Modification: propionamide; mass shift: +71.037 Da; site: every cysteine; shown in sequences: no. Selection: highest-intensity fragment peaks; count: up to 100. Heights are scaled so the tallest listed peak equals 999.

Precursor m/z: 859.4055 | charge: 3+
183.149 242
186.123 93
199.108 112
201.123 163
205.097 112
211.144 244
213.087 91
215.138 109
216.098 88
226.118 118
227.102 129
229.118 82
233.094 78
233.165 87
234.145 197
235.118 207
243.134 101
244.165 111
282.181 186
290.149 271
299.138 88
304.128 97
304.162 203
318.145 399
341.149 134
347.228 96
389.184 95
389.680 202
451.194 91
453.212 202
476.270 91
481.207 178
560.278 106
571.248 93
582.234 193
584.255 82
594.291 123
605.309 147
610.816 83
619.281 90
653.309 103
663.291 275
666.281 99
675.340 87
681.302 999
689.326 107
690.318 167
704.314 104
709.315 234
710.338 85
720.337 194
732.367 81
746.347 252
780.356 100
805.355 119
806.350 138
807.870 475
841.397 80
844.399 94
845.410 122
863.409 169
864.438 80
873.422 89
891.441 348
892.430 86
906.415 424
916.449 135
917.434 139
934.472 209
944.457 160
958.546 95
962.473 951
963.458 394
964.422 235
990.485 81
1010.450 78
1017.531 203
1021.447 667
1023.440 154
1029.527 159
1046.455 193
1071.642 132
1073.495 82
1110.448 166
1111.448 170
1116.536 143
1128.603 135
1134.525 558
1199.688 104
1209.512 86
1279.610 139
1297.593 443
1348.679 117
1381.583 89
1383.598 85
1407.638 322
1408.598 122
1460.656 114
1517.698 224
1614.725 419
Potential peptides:
  PHTDMVPLAPGYYLDWDEELSK (99%)
Modifications: none; Monoisotopic mass: 2575.1941 Da; Source protein: Acyl-CoA synthetase short-chain family member 3, mitochondrial (ACSS3, A7MB45); Position in protein: 257-278; Protein's organism: Bos taurus; Measured neutral mass: 2575.195 Da; Stretches of unproven order: P1-H2, T3-D4, P10-G11, S21-K22
Assignments: 234.145 -> y(2), 347.228 -> y(3), 476.270 -> y(4), 605.309 -> y(5), 720.337 -> y(6), 906.415 -> y(7), 1021.447 -> y(8), 1134.525 -> y(9), 1297.593 -> y(10), 1460.656 -> y(11), 1614.725 -> y(13), 807.870 -> y(13)++, 235.118 -> b(2), 451.194 -> b(4), 582.234 -> b(5), 681.302 -> b(6), 341.149 -> b(6)++, 389.680 -> b(7)++, 891.441 -> b(8), 962.473 -> b(9), 1116.536 -> b(11), 1279.610 -> b(12), 663.291 -> b(6)-H2O, 873.422 -> b(8)-H2O, 944.457 -> b(9)-H2O, 653.309 -> a(6), 934.472 -> a(9), 183.149 -> int(PL-CO), 201.123 -> int(LS), 211.144 -> int(PL), 215.138 -> int(EL-CO), 226.118 -> int(APG), 229.118 -> int(LD), 243.134 -> int(EL), 282.181 -> int(PLA), 318.145 -> int(PGY), 481.207 -> int(PGYY), 594.291 -> int(PGYYL), 709.315 -> int(PGYYLD)

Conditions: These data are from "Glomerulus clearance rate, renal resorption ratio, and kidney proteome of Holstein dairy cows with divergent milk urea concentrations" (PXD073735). Sample origin: Bos taurus. Experimental condition: strain: German Holstein; material: kidney cortex and medulla; medium: total mixed ration, 15% crude protein. Peptides were generated by digestion with trypsin. Note that the instrument was Q Exactive HF.